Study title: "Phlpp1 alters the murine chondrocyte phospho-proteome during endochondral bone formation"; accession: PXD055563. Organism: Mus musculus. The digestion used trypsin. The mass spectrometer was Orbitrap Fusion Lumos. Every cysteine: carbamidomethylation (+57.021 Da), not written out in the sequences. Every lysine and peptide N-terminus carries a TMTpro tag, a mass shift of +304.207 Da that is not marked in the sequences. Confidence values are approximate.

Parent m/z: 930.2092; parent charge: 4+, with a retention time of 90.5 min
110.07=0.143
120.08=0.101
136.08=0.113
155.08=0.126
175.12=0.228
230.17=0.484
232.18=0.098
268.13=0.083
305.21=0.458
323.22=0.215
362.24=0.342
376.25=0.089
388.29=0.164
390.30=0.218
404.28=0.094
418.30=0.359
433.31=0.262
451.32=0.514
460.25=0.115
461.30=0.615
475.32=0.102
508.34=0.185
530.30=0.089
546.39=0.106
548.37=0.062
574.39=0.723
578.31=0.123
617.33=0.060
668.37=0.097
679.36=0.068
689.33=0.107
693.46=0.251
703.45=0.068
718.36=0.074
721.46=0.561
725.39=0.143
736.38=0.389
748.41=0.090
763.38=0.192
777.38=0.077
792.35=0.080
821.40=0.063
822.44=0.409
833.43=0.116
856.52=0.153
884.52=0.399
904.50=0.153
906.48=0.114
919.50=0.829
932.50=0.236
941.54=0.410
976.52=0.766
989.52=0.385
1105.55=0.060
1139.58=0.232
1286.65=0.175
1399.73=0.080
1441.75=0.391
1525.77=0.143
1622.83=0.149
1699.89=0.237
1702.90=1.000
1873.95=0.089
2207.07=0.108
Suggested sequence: SGETGPVGPP[Oxidation]GSP[Oxidation]GPPGPPGPPGP[Oxidation]GIDM[Oxidation]SAFAGLGQR
Conf.: 10%
Not ruled out: SGETGPVGPP[Oxidation]GSP[Oxidation]GPP[Oxidation]GPPGPPGP[Oxidation]GIDMSAFAGLGQR - 5%; SGETGPVGPP[Oxidation]GSP[Oxidation]GPPGPP[Oxidation]GPPGP[Oxidation]GIDMSAFAGLGQR - 5%; SGETGPVGPP[Oxidation]GSP[Oxidation]GPPGPPGPP[Oxidation]GP[Oxidation]GIDMSAFAGLGQR - 5%
Too few site-determining ions to place the modification firmly.
Precursor neutral mass: 3716.808 Da
Peak annotations for the leading candidate: 175.12: y_1 | 530.30: y_5 | 748.41: y_7 | 906.48: y_9 | 578.31: b_3 | 679.36: b_4 | 736.38: b_5 | 833.43: b_6 | 932.50: b_7 | 989.52: b_8 | 718.36: b_5-H2O | 904.50: a_7 | 120.08: immonium F | 305.21: whole tag